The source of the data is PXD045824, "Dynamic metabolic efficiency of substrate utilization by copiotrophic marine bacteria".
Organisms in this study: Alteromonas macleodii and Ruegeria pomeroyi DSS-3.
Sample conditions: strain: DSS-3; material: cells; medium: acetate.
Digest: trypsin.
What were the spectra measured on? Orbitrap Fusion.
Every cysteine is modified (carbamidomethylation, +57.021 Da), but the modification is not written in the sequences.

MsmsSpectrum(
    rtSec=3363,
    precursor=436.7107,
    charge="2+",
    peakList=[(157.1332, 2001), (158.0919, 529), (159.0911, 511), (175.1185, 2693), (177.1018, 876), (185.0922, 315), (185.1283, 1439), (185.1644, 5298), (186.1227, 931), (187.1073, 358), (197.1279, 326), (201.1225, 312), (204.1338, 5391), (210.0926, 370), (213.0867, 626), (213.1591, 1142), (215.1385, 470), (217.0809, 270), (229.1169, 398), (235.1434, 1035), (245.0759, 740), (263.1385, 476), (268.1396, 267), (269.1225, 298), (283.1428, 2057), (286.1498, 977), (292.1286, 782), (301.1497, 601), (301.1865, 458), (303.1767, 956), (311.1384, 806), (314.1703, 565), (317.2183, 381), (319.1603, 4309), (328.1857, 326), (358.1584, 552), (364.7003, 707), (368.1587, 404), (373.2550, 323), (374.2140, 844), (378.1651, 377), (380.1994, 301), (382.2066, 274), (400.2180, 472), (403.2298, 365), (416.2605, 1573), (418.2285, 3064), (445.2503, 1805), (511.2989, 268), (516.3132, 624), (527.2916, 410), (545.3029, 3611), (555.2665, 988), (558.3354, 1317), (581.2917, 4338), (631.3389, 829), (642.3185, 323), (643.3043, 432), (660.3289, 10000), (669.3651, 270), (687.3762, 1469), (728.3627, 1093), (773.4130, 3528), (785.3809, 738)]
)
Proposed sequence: SGFYVDGK (99%)
PTMs: none
Elemental formula: C40H57N9O13
Calculated monoisotopic mass: 871.4076 Da
Precursor mass error: -0.8 ppm
Protein: Peptidoglycan binding domain protein (SPO1354, Q5LTQ9)
Organism: Ruegeria pomeroyi
Order taken from the database: G7-K8
Fragment assignments: 204.1338 y2+, 319.1603 y3+, 418.2285 y4+, 581.2917 y5+, 728.3627 y6+, 785.3809 y7+, 292.1286 b3+, 186.1227 y2-H2O+, 187.1073 y2-NH3+, 301.1497 y3-H2O+, 400.2180 y4-H2O+, 368.1587 internal GFY, 378.1651 internal YVD
Probable co-eluting peptide: VLDELQR (2+, m/z 436.74): 175.1185 y1+, 213.1591 b2+, 303.1767 y2+, 328.1857 b3+, 416.2605 y3+, 545.3029 y4+, 660.3289 y5+, 773.4130 y6+